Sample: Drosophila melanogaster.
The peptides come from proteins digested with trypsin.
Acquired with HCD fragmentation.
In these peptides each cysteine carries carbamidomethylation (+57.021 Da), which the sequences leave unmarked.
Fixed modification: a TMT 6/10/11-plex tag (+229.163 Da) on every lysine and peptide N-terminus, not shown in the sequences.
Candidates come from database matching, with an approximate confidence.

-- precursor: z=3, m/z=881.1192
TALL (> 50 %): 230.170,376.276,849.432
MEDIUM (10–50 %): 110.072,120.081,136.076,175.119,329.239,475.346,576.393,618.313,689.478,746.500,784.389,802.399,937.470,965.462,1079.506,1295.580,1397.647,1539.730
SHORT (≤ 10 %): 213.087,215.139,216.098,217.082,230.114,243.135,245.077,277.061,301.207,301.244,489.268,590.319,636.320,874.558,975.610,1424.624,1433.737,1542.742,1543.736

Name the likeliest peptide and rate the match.
VCEPSYNTDELETQGITVK
ID confidence: confident, 99%

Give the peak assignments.
136.076 is Imm-Y, 215.139 is int IT, 216.098 is int NT, 217.082 is int TD, 230.114 is int TQ, 230.170 is whole tag, 243.135 is int EL, 245.077 is int DE, 301.244 is a1, 329.239 is b1, 376.276 is y1, 475.346 is y2, 489.268 is b2, 576.393 is y3, 590.319 is a3, 618.313 is b3, 689.478 is y4, 746.500 is y5, 784.389 is b5-H2O, 802.399 is b5, 874.558 is y6, 937.470 is a6, 965.462 is b6, 975.610 is y7, 1079.506 is b7, 1295.580 is b9, 1424.624 is b10